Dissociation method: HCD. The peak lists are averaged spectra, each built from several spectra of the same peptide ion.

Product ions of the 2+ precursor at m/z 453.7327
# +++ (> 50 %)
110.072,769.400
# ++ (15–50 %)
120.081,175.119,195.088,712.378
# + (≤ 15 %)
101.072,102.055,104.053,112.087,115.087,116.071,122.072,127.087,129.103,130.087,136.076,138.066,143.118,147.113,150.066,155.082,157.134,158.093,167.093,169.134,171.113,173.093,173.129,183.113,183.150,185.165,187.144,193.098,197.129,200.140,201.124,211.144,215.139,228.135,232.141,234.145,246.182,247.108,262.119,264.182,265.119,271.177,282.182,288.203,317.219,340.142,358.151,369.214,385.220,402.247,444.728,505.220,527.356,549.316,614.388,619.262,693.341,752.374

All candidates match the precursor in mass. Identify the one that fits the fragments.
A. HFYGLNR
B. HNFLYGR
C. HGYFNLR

Answer: C, HGYFNLR.

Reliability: near certain, 99%
Annotated peaks:
  110.07 H immonium
  112.09 R-NH3 immonium
  120.08 F immonium
  136.08 Y immonium
  158.09 y1-NH3
  167.09 a2
  175.12 y1
  195.09 b2
  200.14 internal NL-CO
  228.14 internal NL
  262.12 internal FN
  271.18 y2-NH3
  288.20 y2
  340.14 b3-H2O
  358.15 b3
  385.22 y3-NH3
  402.25 y3
  444.73 p-H2O²⁺
  505.22 b4
  549.32 y4
  619.26 b5
  712.38 y5
  752.37 y6-NH3
  769.40 y6